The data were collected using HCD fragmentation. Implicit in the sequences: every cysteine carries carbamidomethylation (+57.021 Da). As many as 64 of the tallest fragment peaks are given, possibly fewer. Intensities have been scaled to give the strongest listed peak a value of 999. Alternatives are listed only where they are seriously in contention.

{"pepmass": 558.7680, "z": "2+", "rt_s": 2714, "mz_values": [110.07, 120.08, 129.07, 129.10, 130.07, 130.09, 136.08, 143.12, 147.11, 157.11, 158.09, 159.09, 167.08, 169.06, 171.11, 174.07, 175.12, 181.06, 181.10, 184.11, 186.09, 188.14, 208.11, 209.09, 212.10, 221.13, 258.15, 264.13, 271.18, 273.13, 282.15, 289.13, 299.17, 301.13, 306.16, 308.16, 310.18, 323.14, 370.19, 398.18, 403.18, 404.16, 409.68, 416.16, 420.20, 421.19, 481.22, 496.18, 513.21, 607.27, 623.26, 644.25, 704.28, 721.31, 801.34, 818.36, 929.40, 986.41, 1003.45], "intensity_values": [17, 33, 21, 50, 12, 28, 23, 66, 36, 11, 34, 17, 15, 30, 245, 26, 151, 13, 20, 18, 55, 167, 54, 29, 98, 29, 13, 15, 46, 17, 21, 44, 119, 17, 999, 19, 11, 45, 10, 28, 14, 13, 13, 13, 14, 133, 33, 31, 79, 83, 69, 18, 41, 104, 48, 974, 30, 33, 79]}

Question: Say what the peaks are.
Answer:
175.12  y1 +R
306.16  y2 +M
421.19  y3 +D
607.27  y4 +W
721.31  y5 +N
818.36  y6 +P
409.68  y6^2
1003.45  y8 +GQ
171.11  b2 +LG
299.17  b3 +Q
157.11  y1-H2O
158.09  y1-NH3
289.13  y2-NH3
403.18  y3-H2O
404.16  y3-NH3
704.28  y5-NH3
801.34  y6-NH3
929.40  y7-NH3
986.41  y8-NH3
282.15  b3-NH3
143.12  a2
271.18  a3
184.11  int(PN-CO)
186.09  int(GQ)
212.10  int(PN)
273.13  int(NW-CO)
301.13  int(NW)
398.18  int(PNW)
416.16  int(NWD)
513.21  int(PNWD)
644.25  int(PNWDM)
159.09  Imm-W

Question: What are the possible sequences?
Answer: LGQPNWDMR
Posterior probability: 0.99

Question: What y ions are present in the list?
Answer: y1, y2, y3, y4, y5, y6 and y8.